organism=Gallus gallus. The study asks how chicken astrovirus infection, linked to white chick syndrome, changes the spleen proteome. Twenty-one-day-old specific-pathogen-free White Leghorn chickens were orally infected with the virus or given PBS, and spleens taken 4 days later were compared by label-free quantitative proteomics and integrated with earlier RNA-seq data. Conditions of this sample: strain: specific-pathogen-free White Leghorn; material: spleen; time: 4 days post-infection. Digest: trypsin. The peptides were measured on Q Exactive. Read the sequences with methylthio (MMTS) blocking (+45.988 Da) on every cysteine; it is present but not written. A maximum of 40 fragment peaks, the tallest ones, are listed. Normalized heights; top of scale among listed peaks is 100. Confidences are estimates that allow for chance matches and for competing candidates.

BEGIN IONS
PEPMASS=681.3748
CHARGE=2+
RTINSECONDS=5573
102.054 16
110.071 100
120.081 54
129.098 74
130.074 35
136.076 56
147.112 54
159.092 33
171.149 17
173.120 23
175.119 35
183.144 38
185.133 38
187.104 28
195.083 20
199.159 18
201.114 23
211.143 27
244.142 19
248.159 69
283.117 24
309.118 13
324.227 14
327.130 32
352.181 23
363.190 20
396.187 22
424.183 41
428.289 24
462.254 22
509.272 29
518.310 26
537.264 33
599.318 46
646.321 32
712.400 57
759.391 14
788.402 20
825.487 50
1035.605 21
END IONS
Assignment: (pyro)-QTNPLLIHVDTK (99%)
Modified residues: cyclisation to pyroglutamate on the N-terminus
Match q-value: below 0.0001
Precursor neutral mass: 1360.735 Da
Interpreted peaks:
110.071  imm(H)
248.159  y2
712.400  y6
147.112  y1
825.487  y7
599.318  y5
424.183  b4
537.264  b5
327.130  b3
509.272  a5
211.143  internal PL
518.310  y9^2
462.254  y4
396.187  a4
1035.605  y9
363.190  y3
324.227  internal PLL
309.118  b3-H2O